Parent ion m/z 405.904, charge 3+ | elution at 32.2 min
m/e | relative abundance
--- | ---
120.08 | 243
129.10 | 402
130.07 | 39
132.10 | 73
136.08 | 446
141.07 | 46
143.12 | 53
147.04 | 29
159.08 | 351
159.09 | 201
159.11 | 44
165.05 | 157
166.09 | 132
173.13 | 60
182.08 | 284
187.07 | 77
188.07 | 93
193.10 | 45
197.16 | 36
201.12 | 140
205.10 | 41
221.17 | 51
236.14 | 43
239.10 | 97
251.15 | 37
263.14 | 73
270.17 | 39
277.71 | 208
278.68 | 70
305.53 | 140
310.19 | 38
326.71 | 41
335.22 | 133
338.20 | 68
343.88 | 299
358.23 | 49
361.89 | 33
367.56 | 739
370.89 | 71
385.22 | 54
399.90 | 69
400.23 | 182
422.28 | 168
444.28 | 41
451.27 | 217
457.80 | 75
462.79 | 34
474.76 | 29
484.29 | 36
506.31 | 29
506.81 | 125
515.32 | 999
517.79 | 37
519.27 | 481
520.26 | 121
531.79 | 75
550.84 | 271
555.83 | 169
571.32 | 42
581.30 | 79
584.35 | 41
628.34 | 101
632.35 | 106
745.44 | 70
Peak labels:
y1 205.10
y4 519.27
y5 632.35
y6 745.44
y7^2+ 451.27
y8^2+ 515.32
y9^2+ 550.84
y9^3+ 367.56
b2 187.07
b4^2+ 236.14
b5 584.35
b9^2+ 506.31
y8-NH3^2+ 506.81
a2 159.08
prec-H2O^3+ 399.90
prec-NH3^3+ 400.23
imm(W) 159.09
Hits:
- DAKRLIGRTW, probability 99%
Modified residues: none
Monoisotopic mass: 1214.6884 Da
Matched intensity: 46%
Cleavages seen: 7 of 9
Species: Homo sapiens
Looks chimeric with: DLRVSGY, charge 2, m/z 405.21; its peaks: y1 182.08, y2 239.10, b3 385.22, b5 571.32, y5 581.30, b6 628.34

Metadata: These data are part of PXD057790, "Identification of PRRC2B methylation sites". The material is from Homo sapiens. Sample conditions: strain: HEK 293T; extract: chymotrypsin digest. Protein digestion was performed with chymotrypsin. Fragmentation was carried out by HCD, with Q Exactive as the instrument.